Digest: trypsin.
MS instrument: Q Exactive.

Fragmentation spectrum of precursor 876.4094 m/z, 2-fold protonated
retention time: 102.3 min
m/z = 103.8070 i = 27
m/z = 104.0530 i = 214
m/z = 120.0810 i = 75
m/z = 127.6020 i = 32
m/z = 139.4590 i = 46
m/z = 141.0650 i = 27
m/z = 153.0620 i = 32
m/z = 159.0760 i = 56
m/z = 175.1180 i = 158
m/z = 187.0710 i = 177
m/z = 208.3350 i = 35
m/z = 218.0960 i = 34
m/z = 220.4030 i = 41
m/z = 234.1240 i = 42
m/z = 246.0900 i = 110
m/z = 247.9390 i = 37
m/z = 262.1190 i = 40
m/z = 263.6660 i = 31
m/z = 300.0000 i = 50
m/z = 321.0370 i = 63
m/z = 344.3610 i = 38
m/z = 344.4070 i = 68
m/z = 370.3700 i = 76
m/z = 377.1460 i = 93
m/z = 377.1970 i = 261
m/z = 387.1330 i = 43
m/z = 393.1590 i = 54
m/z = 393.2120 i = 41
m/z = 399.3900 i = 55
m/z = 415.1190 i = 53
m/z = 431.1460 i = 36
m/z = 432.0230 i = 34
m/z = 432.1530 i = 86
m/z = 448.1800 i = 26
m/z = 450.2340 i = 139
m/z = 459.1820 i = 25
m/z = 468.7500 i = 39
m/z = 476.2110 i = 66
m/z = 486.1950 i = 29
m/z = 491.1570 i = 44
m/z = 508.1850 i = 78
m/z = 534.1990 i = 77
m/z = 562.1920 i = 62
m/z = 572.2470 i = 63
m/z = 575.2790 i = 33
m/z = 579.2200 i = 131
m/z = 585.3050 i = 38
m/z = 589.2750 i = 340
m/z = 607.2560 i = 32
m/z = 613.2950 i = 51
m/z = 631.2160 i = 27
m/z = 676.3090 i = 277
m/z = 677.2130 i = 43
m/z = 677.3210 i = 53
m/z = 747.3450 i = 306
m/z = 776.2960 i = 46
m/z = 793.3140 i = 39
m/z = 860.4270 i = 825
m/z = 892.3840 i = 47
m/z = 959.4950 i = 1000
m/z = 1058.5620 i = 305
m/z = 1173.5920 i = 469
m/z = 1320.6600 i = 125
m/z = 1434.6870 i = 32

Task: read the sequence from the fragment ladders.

Precursor: m/z 876.4094; charge: 2+; neutral mass: 1750.804 Da.

Take water plus a proton (19.018) as the start and read the y series from the C-terminus:
y1 175.1180: +156.1002 = R
y3 377.1970: +202.0790 = tentatively A + M, or C + V, or T + T, order unknown
y5 589.2750: +212.0780 = tentatively D + P, order unknown
y6 676.3090: +87.0340 = S
y7 747.3450: +71.0360 = A
y8 860.4270: +113.0820 = L/I
y9 959.4950: +99.0680 = V
y10 1058.5620: +99.0670 = V
y11 1173.5920: +115.0300 = D
y12 1320.6600: +147.0680 = F
y13 1434.6870: +114.0270 = N
Whole peptide (MH+) minus the last y ion: 317.12 = tentatively M + W, order unknown

Reading from the N-terminal end, the b series starts at a proton (1.007):
b ion 187.0710: +186.0637 = tentatively W, or A + D, or E + G, order unknown
b ion 432.1530: +245.0820 = tentatively M + N, order unknown
b ion 579.2200: +147.0670 = F
b ion 793.3140: +214.0940 = tentatively D + V, order unknown
b ion 892.3840: +99.0700 = V

From b 187.0710, y 1434.6870 and the neutral mass: 131.06 = M

Result: (186.0637 Da)MNFDVVLAS(212.0780 Da)(202.0790 Da)R, incomplete where a mass is shown. Leu and Ile weigh the same, so both are written L.

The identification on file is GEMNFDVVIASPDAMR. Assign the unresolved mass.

186.0637: GE, 186.064 by calculation
212.0780: PD, 212.080 by calculation
202.0790: AM, 202.078 by calculation
Its calculated mass is 1750.802 Da, and the precursor gives 1750.804.

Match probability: 0.99
Labelled peaks: immonium M = 104.0530, immonium F = 120.0810, a2 = 159.0760, y1 = 175.1180, b2 = 187.0710, int(MN-28) = 218.0960, int(NF-28) = 234.1240, int(MN) = 246.0900, int(NF) = 262.1190, int(NFD) = 377.1460, y3 = 377.1970, int(MNF) = 393.1590, b4 = 432.1530, int(NFDV) = 476.2110, int(MNFD) = 508.1850, b5-17 = 562.1920, y5-17 = 572.2470, b5 = 579.2200, y5 = 589.2750, y6 = 676.3090, b6-17 = 677.2130, y7 = 747.3450, b7-17 = 776.2960, b7 = 793.3140, y8 = 860.4270, b8 = 892.3840, y9 = 959.4950, y10 = 1058.5620, y11 = 1173.5920, y12 = 1320.6600, y13 = 1434.6870